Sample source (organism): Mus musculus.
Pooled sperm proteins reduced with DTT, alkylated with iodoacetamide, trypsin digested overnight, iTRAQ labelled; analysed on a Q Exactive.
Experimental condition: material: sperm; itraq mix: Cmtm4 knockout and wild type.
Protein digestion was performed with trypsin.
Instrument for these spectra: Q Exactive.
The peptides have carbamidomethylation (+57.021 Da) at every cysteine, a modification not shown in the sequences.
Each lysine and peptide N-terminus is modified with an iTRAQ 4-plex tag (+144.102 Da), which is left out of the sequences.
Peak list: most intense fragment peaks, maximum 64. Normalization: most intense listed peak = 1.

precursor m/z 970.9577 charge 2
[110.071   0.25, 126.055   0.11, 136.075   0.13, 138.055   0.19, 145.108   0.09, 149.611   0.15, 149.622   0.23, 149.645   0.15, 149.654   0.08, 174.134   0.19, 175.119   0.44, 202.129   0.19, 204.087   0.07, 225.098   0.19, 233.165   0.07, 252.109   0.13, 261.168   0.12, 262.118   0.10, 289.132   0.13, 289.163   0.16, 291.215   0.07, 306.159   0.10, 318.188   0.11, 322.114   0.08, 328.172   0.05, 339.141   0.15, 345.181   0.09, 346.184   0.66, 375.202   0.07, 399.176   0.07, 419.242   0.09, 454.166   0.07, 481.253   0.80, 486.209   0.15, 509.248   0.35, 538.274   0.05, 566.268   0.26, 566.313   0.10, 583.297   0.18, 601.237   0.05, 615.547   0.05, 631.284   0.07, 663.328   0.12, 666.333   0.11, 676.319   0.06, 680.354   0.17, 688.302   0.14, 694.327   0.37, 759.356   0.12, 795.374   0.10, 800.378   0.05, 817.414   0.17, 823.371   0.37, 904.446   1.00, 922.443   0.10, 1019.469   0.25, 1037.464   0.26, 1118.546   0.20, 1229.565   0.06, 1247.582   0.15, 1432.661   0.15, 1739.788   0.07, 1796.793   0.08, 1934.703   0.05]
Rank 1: GSGYGQEVDSHNFIMR (very strong)
PTMs: only the fixed ones; Formula: C80[13C]3H125N24[15N]O27S; Calculated monoisotopic mass: 1939.8968 Da; Mass error: +2.1 ppm; Share of listed intensity explained: 83%; Bonds covered: 15 of 15; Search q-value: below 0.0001; Source protein: CMP-N-acetylneuraminate-beta-galactosamide-alpha-2,3-sialyltransferase 2 (St3gal2, Q11204); Residues: 163-178; Species: Mus musculus; Neutral mass: 1939.901 Da; Residues the ladder does not order: none
What each peak is: y1 = 175.119; y2 = 306.159; y3 = 419.242; y4 = 566.313; y5 = 680.354; y6 = 817.414; y7 = 904.446; y8 = 1019.469; y9 = 1118.546; y10 = 1247.582; y12 = 1432.661; y15 = 1739.788; b1 = 202.129; b2 = 289.163; b3 = 346.184; b4 = 509.248; b5 = 566.268; b6 = 694.327; b7 = 823.371; b8 = 922.443; b9 = 1037.464; b11++ = 631.284; b12++ = 688.302; y2-NH3 = 289.132; y5-NH3 = 663.328; y10-H2O = 1229.565; b3-H2O = 328.172; b6-H2O = 676.319; a1 = 174.134; a2 = 261.168; a3 = 318.188; a4 = 481.253; a5 = 538.274; a6 = 666.333; a7 = 795.374; internal SH = 225.098; internal HN = 252.109; internal NF = 262.118; internal SHN = 339.141; internal NFI = 375.202; internal HNF = 399.176; internal DSHN = 454.166; internal SHNF = 486.209; Imm-H = 110.071; Imm-Y = 136.075; whole tag = 145.108